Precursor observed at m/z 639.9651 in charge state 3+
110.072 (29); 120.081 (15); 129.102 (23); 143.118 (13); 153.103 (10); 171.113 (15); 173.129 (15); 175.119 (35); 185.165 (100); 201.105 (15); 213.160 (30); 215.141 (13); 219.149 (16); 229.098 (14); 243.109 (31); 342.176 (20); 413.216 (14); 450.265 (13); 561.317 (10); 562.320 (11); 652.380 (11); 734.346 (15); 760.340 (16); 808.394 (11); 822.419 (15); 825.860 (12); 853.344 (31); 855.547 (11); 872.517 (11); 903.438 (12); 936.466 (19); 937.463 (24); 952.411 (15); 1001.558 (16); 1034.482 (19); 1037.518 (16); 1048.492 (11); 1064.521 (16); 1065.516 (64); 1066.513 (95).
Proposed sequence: VAPMLETSHVFC[Carbamidomethyl]C[Carbamidomethyl]PNR
Estimated probability: 90%
Elemental formula: C81H128N24O24S3
Calculated monoisotopic mass: 1916.8695 Da
Mass error: +2.0 ppm
Share of listed intensity explained: 22%
Protein: Elongator complex protein 2 (ELP2, E1BEP7)
Measured neutral mass: 1916.873 Da
Marked peaks:
110.072 (29) = immonium H; 120.081 (15) = immonium F; 129.102 (23) = none; 143.118 (13) = a2; 153.103 (10) = b2-H2O; 171.113 (15) = b2; 173.129 (15) = none; 175.119 (35) = y1; 185.165 (100) = none; 201.105 (15) = none; 213.160 (30) = none; 215.141 (13) = none; 219.149 (16) = none; 229.098 (14) = none; 243.109 (31) = none; 342.176 (20) = none; 413.216 (14) = none; 450.265 (13) = none; 561.317 (10) = none; 562.320 (11) = none; 652.380 (11) = none; 734.346 (15) = none; 760.340 (16) = y12++; 808.394 (11) = none; 822.419 (15) = none; 825.860 (12) = y13++; 853.344 (31) = y6; 855.547 (11) = none; 872.517 (11) = none; 903.438 (12) = none; 936.466 (19) = none; 937.463 (24) = none; 952.411 (15) = y7; 1001.558 (16) = none; 1034.482 (19) = none; 1037.518 (16) = none; 1048.492 (11) = none; 1064.521 (16) = none; 1065.516 (64) = none; 1066.513 (95) = none.

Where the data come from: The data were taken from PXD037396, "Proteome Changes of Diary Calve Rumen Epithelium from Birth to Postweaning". This sample is of Bos taurus origin. Experimental condition: strain: Holstein; material: rumen epithelium. Proteolysis: trypsin. Fragment spectra were generated by HCD and measured on Q Exactive HF.